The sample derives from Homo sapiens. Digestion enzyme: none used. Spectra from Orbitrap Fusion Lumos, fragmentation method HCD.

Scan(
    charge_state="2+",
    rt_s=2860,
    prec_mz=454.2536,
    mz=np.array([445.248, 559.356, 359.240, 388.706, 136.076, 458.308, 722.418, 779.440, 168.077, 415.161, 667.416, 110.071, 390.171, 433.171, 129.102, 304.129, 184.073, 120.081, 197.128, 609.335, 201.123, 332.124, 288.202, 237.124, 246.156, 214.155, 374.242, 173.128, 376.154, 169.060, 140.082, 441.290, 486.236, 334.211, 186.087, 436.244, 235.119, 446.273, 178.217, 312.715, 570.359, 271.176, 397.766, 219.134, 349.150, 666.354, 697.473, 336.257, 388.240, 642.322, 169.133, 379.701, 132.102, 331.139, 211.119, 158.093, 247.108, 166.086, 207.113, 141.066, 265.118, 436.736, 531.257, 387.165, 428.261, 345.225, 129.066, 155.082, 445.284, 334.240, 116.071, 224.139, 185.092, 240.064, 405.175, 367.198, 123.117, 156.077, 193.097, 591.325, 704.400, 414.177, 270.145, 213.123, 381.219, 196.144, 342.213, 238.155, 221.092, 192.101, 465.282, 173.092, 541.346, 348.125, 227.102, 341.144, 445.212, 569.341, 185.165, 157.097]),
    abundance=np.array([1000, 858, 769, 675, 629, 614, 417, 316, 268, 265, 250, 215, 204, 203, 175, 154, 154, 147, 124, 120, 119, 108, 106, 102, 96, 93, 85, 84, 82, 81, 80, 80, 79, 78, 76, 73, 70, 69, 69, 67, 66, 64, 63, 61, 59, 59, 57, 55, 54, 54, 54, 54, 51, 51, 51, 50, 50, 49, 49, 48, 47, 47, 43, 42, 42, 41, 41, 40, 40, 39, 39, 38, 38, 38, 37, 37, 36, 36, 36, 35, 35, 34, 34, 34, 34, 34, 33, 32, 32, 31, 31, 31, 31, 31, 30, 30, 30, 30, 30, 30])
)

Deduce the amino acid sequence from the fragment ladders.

For the precursor at m/z 454.2536 in charge state 2+, the neutral mass is 906.493 Da.

From the C-terminus, the y series, with water plus one proton (19.018) as its origin:
y1 132.102: +113.084 = L/I
y2 288.202: +156.100 = R
y3 359.240: +71.038 = A
y4 458.308: +99.068 = V
y5 559.356: +101.048 = T
y6 722.418: +163.062 = Y
y7 779.440: +57.022 = G
Delta mass, final y ion to intact peptide (MH+): 128.06 = Q

b ions: N-terminus first, starting mass one proton (1.007):
b2 186.087: +185.080 = a gap that fits A + N, or G + Q (order open)
b3 349.150: +163.063 = Y

The matched peptide is QGYTVARI, calculated mass 906.492 Da. Caveat: nothing in these steps tells L from I.

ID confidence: 0.99
Peak assignments: 445.248 (precursor-H2O++), 559.356 (y5), 359.240 (y3), 388.706 (b7++), 136.076 (imm. Y), 458.308 (y4), 722.418 (y6), 779.440 (y7), 168.077 (b2-H2O), 433.171 (b4-NH3), 201.123 (int(TV)), 332.124 (b3-NH3), 288.202 (y2), 237.124 (int(YT-CO)), 173.128 (int(TV-CO)), 169.060 (b2-NH3), 186.087 (b2), 271.176 (y2-NH3), 349.150 (b3), 379.701 (b7-H2O++), 132.102 (y1), 331.139 (b3-H2O), 158.093 (a2), 247.108 (int(YT-H2O)), 265.118 (int(YT)), 531.257 (b5-H2O), 428.261 (int(TVAR)), 193.097 (int(GY-CO)), 381.219 (y7-H2O++), 342.213 (y3-NH3), 221.092 (int(GY)), 541.346 (y5-H2O)